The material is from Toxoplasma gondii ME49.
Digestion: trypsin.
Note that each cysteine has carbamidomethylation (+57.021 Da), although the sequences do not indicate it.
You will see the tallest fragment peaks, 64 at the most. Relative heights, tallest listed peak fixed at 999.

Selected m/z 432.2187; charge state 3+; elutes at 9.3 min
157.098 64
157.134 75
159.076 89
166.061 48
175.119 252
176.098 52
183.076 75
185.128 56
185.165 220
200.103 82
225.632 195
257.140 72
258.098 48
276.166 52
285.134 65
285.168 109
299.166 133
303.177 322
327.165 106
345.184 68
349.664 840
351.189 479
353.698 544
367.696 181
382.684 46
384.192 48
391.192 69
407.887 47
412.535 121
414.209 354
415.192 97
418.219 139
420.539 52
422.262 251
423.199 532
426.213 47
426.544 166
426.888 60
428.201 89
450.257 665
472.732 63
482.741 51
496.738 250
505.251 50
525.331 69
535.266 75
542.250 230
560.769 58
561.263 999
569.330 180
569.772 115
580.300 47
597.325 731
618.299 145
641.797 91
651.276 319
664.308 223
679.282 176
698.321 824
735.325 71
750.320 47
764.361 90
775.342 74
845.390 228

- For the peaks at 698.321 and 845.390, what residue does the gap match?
  The match is phenylalanine (F): gap 147.069, residue mass 147.068.

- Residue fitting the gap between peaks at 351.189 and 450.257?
  The gap comes to 99.068. The residue that fits is valine (V), residue mass 99.068.

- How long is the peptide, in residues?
  A total of 10 residues.

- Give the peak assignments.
  y_1 +R 175.12, y_2 +Q 303.18, y_4 +EE 561.26, y_5 +H 698.32, y_5²⁺ 349.66, y_6 +F 845.39, y_6²⁺ 423.20, y_7²⁺ +V 472.73, y_9²⁺ +GH 569.77, b_3 +RGH 351.19, b_3²⁺ 176.10, b_4 +V 450.26, b_4²⁺ 225.63, b_5 +F 597.33, b_5²⁺ 299.17, b_6²⁺ +H 367.70, b_8²⁺ +EE 496.74, b_9²⁺ +Q 560.77, y_2-H2O 285.17, y_3-H2O 414.21, y_3-NH3 415.19, b_5-NH3 580.30, a_4 422.26, a_5 569.33, precursor-H2O³⁺ 426.21, precursor-NH3³⁺ 426.54, int(FH-CO) 257.14, int(FH) 285.13

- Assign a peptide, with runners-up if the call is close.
  RGHVFHEEQR
Est. probability: 99%
Other contenders: nothing close

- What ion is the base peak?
  At m/z 561.263 the ion is y_4, which denotes the last 4 residues (EEQR), charge 1+.

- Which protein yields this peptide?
  Translation elongation factor 2 family protein, putative (TGME49_205470, S8F5K7), residues 861 to 870.

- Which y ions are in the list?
  y1, y2, y4, y5, y6, y7 and y9.

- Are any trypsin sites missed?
  The sequence shows 1: after R1.